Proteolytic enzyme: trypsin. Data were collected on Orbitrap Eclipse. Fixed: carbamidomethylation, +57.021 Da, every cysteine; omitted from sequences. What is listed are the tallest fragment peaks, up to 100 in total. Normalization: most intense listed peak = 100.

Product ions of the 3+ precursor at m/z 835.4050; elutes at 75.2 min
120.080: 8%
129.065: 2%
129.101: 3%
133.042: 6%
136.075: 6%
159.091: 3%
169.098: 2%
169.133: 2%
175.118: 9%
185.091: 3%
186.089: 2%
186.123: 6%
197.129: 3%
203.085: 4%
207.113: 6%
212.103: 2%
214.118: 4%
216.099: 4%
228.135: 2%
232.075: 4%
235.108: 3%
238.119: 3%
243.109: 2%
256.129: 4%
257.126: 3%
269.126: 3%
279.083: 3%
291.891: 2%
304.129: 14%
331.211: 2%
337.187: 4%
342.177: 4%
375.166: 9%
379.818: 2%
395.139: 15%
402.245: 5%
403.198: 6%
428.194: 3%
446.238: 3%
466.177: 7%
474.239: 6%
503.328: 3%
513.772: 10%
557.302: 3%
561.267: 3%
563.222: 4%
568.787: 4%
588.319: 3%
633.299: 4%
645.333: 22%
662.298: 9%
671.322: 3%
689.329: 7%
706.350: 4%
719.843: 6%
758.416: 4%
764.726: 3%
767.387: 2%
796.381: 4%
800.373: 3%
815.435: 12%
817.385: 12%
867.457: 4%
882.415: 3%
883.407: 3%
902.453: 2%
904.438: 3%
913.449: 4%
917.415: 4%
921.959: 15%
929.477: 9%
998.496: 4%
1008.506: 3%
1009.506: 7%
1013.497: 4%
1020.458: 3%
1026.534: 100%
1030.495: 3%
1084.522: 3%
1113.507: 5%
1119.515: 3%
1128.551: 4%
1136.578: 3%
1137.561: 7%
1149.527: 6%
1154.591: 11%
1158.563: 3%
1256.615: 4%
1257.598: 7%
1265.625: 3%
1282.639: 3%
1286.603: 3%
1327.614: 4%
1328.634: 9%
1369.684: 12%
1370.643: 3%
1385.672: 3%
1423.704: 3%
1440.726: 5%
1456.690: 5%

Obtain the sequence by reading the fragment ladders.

Precursor m/z 835.4050 at 3+ works out to 2503.193 Da neutral mass.

y ions, from the C-terminus, starting at water plus a proton (19.018):
y1 175.118: +156.100 = R
y(n) 331.211: +156.093 = perhaps R, or G + V (order unknown)
y(n) 402.245: +71.034 = A
y(n) 588.319: +186.074 = perhaps W, or A + D, or E + G (order unknown)
y(n) 645.333: +57.014 = G
y(n) 758.416: +113.083 = L/I
y(n) 815.435: +57.019 = G
y(n) 929.477: +114.042 = N
y(n) 1026.534: +97.057 = P
y(n) 1154.591: +128.057 = Q
y(n) 1282.639: +128.048 = Q
y(n) 1369.684: +87.045 = S
y(n) 1440.726: +71.042 = A
What remains between the final y ion and the whole peptide (MH+)? 1063.47 = a gap of unknown composition

b ladder from the N-terminus, baseline proton = 1.007:
b2 235.108: +234.101 = perhaps A + Y, or F + S, or H + P (order unknown)
b3 395.139: +160.031 = C(+57.02)
b4 466.177: +71.038 = A
b5 563.222: +97.045 = P
b6 662.298: +99.076 = V
b(n) 917.415: +255.117 = a gap of unknown composition

Joining the ladders at b 917.415 and y 1440.726: 147.07 = F

Combined: [234.101 Da]CAPV[255.117 Da]FASQQPNGLG[186.074 Da]A[156.093 Da]R. These steps give only the mass of each gap. Mass does not tell L from I, so L stands for either.

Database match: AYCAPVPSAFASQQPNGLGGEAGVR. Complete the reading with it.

234.101 Da is AY, whose residues add up to 234.100.
255.117 Da is PSA, whose residues add up to 255.122.
186.074 Da is GE, whose residues add up to 186.064.
156.093 Da is GV, whose residues add up to 156.090.
Calculated mass 2503.191 Da; observed 2503.193 Da.

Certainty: 99%
Matched peaks:
120.08,imm(F)
129.07,int AG
133.04,imm(C(cam))
136.08,imm(Y)
169.10,int AP
169.13,int PV-CO
175.12,y1
185.09,int PS
197.13,int PV
207.11,a2
212.10,int PN
216.10,int SQ
228.14,int GLG
232.08,int CA
235.11,b2
238.12,int PSA-H2O
256.13,int PSA
257.13,int QQ
269.13,int PNG
331.21,y3
342.18,int NGLG
395.14,b3
402.25,y4
403.20,int PSAF
428.19,int CAPV
466.18,b4
474.24,int PSAFA
513.77,y11++
561.27,int PSAFAS
563.22,b5
568.79,y12-H2O++
588.32,y6
645.33,y7
662.30,b6
758.42,y8
815.44,y9
913.45,y19-NH3++
917.42,b9
921.96,y19++
929.48,y10
1008.51,y11-H2O
1009.51,y11-NH3
1026.53,y11
1136.58,y12-H2O
1137.56,y12-NH3
1154.59,y12
1265.63,y13-NH3
1282.64,y13
1369.68,y14
1423.70,y15-NH3
1440.73,y15